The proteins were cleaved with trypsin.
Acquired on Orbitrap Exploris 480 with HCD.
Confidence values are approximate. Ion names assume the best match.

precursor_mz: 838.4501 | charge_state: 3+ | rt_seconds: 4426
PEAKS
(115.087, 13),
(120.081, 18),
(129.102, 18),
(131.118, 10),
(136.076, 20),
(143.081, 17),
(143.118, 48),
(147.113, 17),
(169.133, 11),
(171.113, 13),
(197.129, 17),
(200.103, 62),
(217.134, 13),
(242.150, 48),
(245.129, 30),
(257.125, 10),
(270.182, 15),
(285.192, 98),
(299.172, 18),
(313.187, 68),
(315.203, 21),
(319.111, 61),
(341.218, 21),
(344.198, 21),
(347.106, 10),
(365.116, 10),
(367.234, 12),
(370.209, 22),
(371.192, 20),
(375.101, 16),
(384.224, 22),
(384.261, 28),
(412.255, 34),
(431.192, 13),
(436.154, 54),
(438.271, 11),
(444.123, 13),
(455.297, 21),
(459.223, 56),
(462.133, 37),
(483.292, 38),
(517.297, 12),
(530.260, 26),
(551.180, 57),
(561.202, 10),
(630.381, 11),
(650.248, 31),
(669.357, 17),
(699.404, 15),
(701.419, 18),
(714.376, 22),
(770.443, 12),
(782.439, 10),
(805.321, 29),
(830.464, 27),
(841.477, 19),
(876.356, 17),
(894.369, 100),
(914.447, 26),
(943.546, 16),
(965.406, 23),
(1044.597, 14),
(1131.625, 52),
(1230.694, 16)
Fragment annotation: 129.102 y1-H2O | 147.113 y1 | 242.150 b2 | 371.192 b3 | 517.297 y4 | 630.381 y5 | 701.419 y6 | 830.464 y7 | 914.447 b8 | 943.546 y8 | 1044.597 y9 | 1131.625 y10 | 1230.694 y11
Call: IQEETLAELQQVSTLEALQELK 0.99
Chemical formula: C109H185N27O40
Monoisotopic mass: 2512.3272 Da
Intensity explained: 17%
Bond coverage: 12 of 21
Measured neutral mass: 2512.328 Da